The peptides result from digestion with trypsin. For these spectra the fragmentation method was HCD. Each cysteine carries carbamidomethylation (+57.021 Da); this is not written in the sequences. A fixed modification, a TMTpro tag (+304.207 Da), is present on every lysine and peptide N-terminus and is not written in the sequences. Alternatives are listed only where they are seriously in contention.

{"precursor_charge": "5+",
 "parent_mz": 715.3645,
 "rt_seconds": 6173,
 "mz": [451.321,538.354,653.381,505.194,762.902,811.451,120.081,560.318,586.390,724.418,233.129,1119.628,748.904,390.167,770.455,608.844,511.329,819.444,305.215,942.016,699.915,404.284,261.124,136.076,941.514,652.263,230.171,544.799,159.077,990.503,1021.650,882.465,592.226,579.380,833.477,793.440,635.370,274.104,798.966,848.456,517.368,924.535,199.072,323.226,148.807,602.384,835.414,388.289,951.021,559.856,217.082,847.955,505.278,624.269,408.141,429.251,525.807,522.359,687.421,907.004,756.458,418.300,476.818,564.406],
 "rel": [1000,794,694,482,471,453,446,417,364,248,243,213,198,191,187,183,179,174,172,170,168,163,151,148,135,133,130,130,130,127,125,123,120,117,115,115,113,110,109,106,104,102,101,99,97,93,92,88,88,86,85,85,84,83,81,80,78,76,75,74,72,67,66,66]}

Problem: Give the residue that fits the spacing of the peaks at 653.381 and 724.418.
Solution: The match is alanine (A): gap 71.037, residue mass 71.037.

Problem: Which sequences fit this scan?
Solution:
  VLS(+79.97)PLRS(+79.97)PPLLGSESPYEDFLSADSK, probability 99%

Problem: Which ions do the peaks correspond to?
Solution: {"120.081": "imm. F", "136.076": "imm. Y", "159.077": "SA internal", "199.072": "SE-H2O internal", "217.082": "SE internal", "233.129": "PY-CO internal", "261.124": "PY internal", "274.104": "GSE internal", "305.215": "intact tag", "390.167": "PYE internal", "404.284": "b1", "408.141": "YED internal", "451.321": "y1", "476.818": "b6-H3PO4^2", "505.194": "PYED internal", "517.368": "b2", "525.807": "b6^2", "538.354": "y2", "560.318": "b7-H3PO4^2", "586.390": "b3-H3PO4", "608.844": "b8-H3PO4^2", "635.370": "y3-H2O", "652.263": "PYEDF internal", "653.381": "y3", "724.418": "y4", "762.902": "b10^2", "770.455": "b11-H3PO4^2", "793.440": "y5-H2O", "798.966": "b12-H3PO4^2", "811.451": "y5", "819.444": "b11^2", "847.955": "b12^2", "848.456": "b12^2 isotope", "882.465": "b13-H2O^2", "907.004": "b14-H3PO4^2", "924.535": "y6", "990.503": "b15-H2O^2", "1119.628": "b7-H3PO4"}

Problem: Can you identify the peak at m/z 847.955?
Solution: m/z 847.955 corresponds to b12^2, i.e. the first 12 residues (VLSPLRSPPLLG), charge 2+.